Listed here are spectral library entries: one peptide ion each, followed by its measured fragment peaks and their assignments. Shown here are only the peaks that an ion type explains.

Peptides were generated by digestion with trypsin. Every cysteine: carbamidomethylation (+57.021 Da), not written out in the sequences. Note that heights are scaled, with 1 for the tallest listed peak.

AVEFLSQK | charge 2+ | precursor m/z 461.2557
[72.081,0.601] imm. V
[84.045,0.036] imm. E-H2O
[84.081,0.058] imm. K-NH3
[86.096,0.225] imm. L/I
[102.055,0.052] imm. E
[120.081,0.088] imm. F
[129.102,0.090] y1-H2O+
[130.086,0.033] y1-NH3+
[143.118,1.000] a2+
[147.113,0.075] y1+
[171.113,0.297] b2+
[201.123,0.048] int. LS
[216.098,0.045] int. SQ
[249.123,0.034] int. EF-CO
[257.160,0.027] y2-H2O+
[258.144,0.080] y2-NH3+
[275.172,0.046] y2+
[277.117,0.056] int. EF
[344.194,0.031] y3-H2O+
[362.203,0.186] y3+
[475.288,0.084] y4+
[622.357,0.096] y5+
[733.389,0.046] y6-H2O+
[751.395,0.125] y6+
Confidence: 0.99

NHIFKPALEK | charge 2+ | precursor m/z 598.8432
[84.081,0.371] imm. K-NH3
[86.097,0.117] imm. L/I
[110.071,0.214] imm. H
[129.103,0.244] y1-H2O+
[130.086,0.123] y1-NH3+
[141.102,0.044] int. PA-CO
[147.113,0.258] y1+
[169.097,0.029] int. PA
[224.113,0.040] a2+
[235.083,0.529] b2-NH3+
[251.151,0.031] int. HI
[252.109,1.000] b2+
[258.145,0.044] y2-H2O+
[276.155,0.055] y2+
[282.180,0.044] int. PAL
[348.165,0.051] b3-NH3+
[365.192,0.321] b3+
[389.245,0.033] y3+
[410.275,0.039] int. KPAL
[411.226,0.045] int. PALE
[539.316,0.046] y5-H2O+
[557.329,0.455] y5+
[685.413,0.030] y6+
[832.496,0.253] y7+
[945.573,0.246] y8+
Confidence: 0.99